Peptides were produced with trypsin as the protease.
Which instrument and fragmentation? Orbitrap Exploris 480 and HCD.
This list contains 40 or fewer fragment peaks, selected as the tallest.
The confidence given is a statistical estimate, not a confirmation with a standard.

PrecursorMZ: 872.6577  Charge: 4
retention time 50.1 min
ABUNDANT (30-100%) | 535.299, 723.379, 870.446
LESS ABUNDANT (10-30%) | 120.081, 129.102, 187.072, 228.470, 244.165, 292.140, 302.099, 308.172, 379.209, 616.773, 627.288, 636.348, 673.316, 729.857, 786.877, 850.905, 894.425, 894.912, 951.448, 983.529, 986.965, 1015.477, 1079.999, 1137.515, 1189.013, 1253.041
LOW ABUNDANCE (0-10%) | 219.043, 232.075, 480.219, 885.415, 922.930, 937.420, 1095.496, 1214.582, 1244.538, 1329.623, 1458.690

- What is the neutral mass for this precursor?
  With 1.00728 as the proton mass, (m/z − 1.00728) × 4 = 3486.602 Da.

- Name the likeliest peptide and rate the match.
  1. LGHAGGNQSDASHLLNQSGGAGEDCQIFSTPGHPK 99%

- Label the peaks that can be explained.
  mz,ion
120.08,imm. F
129.10,y1-H2O
187.07,internal DA
219.04,internal DC
232.08,internal CQ
244.17,y2
292.14,internal PGH
302.10,internal GED
308.17,b3
379.21,b4
535.30,y5
616.77,b13^2+
636.35,y6
673.32,b14^2+
723.38,y7
729.86,b15^2+
786.88,b16^2+
850.91,b17^2+
870.45,y8
885.42,b18-H2O^2+
894.43,b18^2+
922.93,b19^2+
937.42,b10
951.45,b20^2+
983.53,y9
986.97,b21^2+
1015.48,b22^2+
1080.00,b23^2+
1137.52,b24^2+
1189.01,b25^2+
1244.54,b26-NH3^2+
1253.04,b26^2+
1329.62,y12
1458.69,b15